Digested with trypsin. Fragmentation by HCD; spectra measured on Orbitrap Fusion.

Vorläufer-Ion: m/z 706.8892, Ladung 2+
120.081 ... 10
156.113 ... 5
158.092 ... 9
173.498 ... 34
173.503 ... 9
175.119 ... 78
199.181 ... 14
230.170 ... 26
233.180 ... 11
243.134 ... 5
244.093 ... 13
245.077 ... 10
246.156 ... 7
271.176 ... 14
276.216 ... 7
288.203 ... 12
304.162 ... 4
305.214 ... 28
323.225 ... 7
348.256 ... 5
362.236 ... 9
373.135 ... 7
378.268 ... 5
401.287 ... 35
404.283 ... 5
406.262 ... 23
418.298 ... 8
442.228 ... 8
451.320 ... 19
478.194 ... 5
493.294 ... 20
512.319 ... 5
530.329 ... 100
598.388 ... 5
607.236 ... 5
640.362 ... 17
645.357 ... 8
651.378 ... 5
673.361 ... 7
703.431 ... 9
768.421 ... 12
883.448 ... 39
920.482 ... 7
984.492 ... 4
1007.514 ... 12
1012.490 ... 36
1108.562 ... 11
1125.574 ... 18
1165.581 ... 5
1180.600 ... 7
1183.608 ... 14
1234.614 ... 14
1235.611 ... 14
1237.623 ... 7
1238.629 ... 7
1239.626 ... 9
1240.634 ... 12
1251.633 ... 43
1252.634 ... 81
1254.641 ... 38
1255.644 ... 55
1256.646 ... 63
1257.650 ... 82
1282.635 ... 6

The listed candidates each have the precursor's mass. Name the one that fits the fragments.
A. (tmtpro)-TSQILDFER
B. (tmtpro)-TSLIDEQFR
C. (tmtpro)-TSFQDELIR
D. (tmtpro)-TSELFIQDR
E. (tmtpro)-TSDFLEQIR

C
How many b and y ions does each candidate match? 6 for A, 5 for B, 14 for C, 5 for D and 7 for E.

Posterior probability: 0.99
Fragment assignments: 120.081 is immonium F, 158.092 is y1-NH3, 175.119 is y1, 271.176 is y2-NH3, 288.203 is y2, 305.214 is cleaved tag, 373.135 is internal-QDE, 378.268 is a1, 401.287 is y3, 406.262 is b1, 478.194 is internal-SFQD, 493.294 is b2, 512.319 is y4-H2O, 530.329 is y4, 640.362 is b3, 645.357 is y5, 768.421 is b4, 883.448 is b5, 920.482 is y7, 984.492 is a6, 1007.514 is y8, 1012.490 is b6, 1125.574 is b7